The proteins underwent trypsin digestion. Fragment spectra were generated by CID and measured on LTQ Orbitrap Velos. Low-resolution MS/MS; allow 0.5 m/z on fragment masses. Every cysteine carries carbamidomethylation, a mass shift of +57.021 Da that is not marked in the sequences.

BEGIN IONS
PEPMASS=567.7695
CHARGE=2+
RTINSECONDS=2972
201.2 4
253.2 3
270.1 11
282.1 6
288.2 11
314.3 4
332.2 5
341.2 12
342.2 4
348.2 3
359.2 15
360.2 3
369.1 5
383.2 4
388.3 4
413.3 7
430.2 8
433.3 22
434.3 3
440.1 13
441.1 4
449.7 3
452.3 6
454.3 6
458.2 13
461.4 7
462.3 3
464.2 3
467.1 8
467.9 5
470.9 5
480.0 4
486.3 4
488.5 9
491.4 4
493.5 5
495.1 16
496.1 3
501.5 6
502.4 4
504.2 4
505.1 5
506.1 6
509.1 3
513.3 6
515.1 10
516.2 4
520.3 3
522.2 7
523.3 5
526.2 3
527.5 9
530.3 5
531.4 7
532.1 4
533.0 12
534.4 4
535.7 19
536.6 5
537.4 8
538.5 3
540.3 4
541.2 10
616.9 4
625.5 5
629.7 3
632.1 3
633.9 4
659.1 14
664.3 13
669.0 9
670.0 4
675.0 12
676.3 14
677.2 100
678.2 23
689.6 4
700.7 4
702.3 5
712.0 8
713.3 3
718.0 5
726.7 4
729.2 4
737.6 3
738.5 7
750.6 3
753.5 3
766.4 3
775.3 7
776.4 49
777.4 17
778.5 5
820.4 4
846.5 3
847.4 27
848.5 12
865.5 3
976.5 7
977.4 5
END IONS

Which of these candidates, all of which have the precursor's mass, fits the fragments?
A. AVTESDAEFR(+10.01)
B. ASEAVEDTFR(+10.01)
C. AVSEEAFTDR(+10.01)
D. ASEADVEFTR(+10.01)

Best fit: B
Matched b and y ions stand at 4 for A, 13 for B, 2 for C and 10 for D.

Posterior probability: 99%
Fragment annotation: 677.2: y5; 776.4: y6; 847.4: y7; 678.2: y5 iso1; 433.3: y3; 777.4: y6 iso1; 359.2: b4; 458.2: b5; 440.1: b5-H2O; 848.5: y7 iso1; 341.2: b4-H2O; 288.2: b3; 270.1: b3-H2O; 430.2: a5; 976.5: y8; 702.3: b7; 530.3: y4-H2O; 977.4: y8 iso1; 332.2: y2; 441.1: b5-H2O iso1; 434.3: y3 iso1; 360.2: b4 iso1